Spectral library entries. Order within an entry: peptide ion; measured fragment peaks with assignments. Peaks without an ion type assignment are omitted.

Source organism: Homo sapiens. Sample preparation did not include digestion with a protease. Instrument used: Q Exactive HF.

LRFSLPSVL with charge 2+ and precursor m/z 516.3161
m/z 72.081 | relInt 999 | ion imm V
m/z 86.097 | relInt 407 | ion imm L/I
m/z 120.081 | relInt 14 | ion imm F
m/z 132.102 | relInt 320 | ion y1+
m/z 157.097 | relInt 21 | ion int(PS-CO)
m/z 167.081 | relInt 107 | ion int(PS-H2O)
m/z 185.091 | relInt 70 | ion int(PS)
m/z 187.107 | relInt 13 | ion int(SV)
m/z 231.170 | relInt 112 | ion y2+
m/z 253.166 | relInt 13 | ion b2-NH3+
m/z 266.150 | relInt 47 | ion int(PSV-H2O)
m/z 270.191 | relInt 13 | ion b2+
m/z 284.160 | relInt 28 | ion int(PSV)
m/z 357.718 | relInt 31 | ion b6++
m/z 392.228 | relInt 28 | ion b7-H2O++
m/z 401.231 | relInt 14 | ion b7++
m/z 415.254 | relInt 39 | ion y4+
m/z 504.292 | relInt 31 | ion b4+
m/z 589.380 | relInt 87 | ion a5+
m/z 617.375 | relInt 315 | ion b5+
m/z 773.468 | relInt 73 | ion a7+
m/z 783.449 | relInt 393 | ion b7-H2O+
m/z 801.458 | relInt 323 | ion b7+
m/z 872.530 | relInt 137 | ion a8+
m/z 900.529 | relInt 109 | ion b8+
Certainty: 99%